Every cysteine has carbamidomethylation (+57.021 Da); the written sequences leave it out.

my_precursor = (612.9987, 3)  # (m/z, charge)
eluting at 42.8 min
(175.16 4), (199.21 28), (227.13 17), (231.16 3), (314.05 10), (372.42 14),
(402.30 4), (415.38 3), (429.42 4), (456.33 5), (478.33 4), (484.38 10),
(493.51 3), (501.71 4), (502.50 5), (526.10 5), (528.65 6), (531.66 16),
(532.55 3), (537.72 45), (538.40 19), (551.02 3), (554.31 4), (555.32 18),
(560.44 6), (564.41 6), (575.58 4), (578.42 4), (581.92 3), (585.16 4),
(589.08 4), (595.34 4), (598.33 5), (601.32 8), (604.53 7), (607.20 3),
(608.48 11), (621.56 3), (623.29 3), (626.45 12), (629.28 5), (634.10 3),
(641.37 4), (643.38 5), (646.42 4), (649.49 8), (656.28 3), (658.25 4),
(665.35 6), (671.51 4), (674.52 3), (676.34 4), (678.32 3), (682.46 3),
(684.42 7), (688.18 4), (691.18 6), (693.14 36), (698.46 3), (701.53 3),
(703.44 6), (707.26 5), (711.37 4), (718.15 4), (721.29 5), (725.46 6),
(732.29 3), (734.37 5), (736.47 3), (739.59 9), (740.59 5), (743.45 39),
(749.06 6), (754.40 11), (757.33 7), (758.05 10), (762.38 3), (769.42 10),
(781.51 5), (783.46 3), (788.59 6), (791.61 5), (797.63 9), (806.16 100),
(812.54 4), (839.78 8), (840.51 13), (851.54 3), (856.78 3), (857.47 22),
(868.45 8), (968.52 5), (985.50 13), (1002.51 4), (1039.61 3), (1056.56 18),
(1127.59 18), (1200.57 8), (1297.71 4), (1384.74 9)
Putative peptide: IIPESGLAAQNPDEVKR
Match probability: 0.99
Other candidates: none close
Formula: C79H133N23O27
Calculated monoisotopic mass: 1835.9741 Da
Mass error: +0.1 ppm
Share of listed intensity explained: 51%
Source protein: 2-oxoglutarate dehydrogenase complex component E1 (OGDH, A0A6J0UEZ2)
Taxon: Pogona vitticeps
Fragment annotation:
- 175.16: y_1
- 199.21: a_2
- 227.13: b_2
- 372.42: y_6++
- 402.30: y_3
- 484.38: y_8-H2O++
- 537.72: y_15+++
- 555.32: y_10-H2O++
- 564.41: y_10++
- 646.42: y_5
- 649.49: y_12++
- 693.14: y_13++
- 725.46: y_6-H2O
- 743.45: y_6
- 781.51: b_8
- 806.16: y_15++
- 840.51: y_7-NH3
- 857.47: y_7
- 985.50: y_8
- 1056.56: y_9
- 1127.59: y_10
- 1297.71: y_12
- 1384.74: y_13

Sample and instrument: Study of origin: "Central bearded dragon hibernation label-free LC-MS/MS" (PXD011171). Sample from Pogona vitticeps. Protein digestion was performed with trypsin. The peptides were measured on Orbitrap Fusion Lumos. Expect fragment mass errors of up to 0.5 m/z.